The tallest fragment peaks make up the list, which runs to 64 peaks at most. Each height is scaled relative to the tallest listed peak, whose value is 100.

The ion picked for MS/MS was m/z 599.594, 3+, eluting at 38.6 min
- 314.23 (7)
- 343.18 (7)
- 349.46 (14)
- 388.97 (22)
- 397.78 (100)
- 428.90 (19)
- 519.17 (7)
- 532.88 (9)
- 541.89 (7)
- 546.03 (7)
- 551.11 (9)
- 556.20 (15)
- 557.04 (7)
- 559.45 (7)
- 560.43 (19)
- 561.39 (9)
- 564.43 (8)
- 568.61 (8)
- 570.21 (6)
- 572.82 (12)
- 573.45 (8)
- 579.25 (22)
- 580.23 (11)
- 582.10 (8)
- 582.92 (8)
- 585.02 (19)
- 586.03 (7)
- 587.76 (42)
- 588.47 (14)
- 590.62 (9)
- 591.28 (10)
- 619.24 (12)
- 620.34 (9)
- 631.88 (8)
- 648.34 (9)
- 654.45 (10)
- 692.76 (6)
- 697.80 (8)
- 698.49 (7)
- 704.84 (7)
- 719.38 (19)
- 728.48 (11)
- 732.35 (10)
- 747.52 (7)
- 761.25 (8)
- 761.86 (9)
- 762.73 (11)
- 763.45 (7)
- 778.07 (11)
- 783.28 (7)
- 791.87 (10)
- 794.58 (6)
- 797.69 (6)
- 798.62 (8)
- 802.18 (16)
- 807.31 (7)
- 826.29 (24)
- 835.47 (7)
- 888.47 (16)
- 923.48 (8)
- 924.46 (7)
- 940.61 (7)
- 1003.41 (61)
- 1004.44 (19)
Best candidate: [Carbamidomethyl]-HFESQSDDPHFHEK 80%; H[Carbamidomethyl]FESQSDDPHFHEK 5%
Positional isomers that this scan does not fully resolve.
Interpreted peaks, assuming the first:
a2 314.23
y5++ 349.46
y6++ 397.78
b9++ or b13+++ 551.11
y9++ 556.20
y4 560.43
y4 13C 561.39
b10++ 619.24
y12++ 728.48
y6 794.58
y13++ 802.18
b13++ 826.29
b7 888.47
b8 1003.41
b8 13C 1004.44

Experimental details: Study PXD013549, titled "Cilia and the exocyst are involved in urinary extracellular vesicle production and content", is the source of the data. Species of origin: Canis lupus familiaris. Sample conditions: strain: MDCK; material: extracellular vesicles from conditioned medium; medium: MEM with 5% exosome-depleted FBS; extract: ultracentrifugation pellet, tryptic digest. Proteins were subjected to digestion with trypsin. Instrument: LTQ Orbitrap Elite. MS2 resolution: low (0.5 m/z tolerance).